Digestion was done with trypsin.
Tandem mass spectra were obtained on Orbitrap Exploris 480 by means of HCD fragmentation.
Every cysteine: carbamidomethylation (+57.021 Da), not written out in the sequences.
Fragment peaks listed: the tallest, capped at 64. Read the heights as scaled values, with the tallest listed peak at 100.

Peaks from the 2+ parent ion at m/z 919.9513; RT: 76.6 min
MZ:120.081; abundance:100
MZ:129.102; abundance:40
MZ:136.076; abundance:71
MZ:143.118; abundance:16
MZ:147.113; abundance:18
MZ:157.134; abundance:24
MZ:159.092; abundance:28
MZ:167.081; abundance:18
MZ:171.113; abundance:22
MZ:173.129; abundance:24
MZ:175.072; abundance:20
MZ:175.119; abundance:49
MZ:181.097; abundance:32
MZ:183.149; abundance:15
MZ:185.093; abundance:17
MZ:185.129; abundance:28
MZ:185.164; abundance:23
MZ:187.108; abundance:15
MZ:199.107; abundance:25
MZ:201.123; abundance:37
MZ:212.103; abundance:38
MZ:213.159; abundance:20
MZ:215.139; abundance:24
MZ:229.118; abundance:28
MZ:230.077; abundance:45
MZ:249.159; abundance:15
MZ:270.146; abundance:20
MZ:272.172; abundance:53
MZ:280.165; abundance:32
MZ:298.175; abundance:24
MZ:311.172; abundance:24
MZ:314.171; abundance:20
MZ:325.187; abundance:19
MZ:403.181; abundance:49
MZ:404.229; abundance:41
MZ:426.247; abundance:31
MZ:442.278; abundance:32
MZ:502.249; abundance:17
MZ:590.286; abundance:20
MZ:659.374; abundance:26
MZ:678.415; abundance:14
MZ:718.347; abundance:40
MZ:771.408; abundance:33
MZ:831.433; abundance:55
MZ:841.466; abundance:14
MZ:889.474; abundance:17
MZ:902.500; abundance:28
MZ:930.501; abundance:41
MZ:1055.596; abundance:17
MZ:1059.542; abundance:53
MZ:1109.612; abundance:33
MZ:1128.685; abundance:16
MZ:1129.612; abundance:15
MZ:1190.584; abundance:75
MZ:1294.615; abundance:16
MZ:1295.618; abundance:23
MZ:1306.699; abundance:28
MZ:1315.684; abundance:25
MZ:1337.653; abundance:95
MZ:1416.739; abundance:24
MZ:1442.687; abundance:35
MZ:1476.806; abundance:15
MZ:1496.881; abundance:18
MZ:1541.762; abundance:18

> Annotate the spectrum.
- 120.081: imm F
- 175.072: b2
- 175.119: y1
- 270.146: b3-18
- 403.181: b4
- 404.229: y4
- 502.249: b5
- 590.286: y6
- 718.347: y7
- 831.433: y8
- 930.501: y9
- 1059.542: y10
- 1190.584: y11
- 1337.653: y12

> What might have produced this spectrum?
SSIDVFMEVIQADAGTR 99%

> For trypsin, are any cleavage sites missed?
Missed cleavages: none.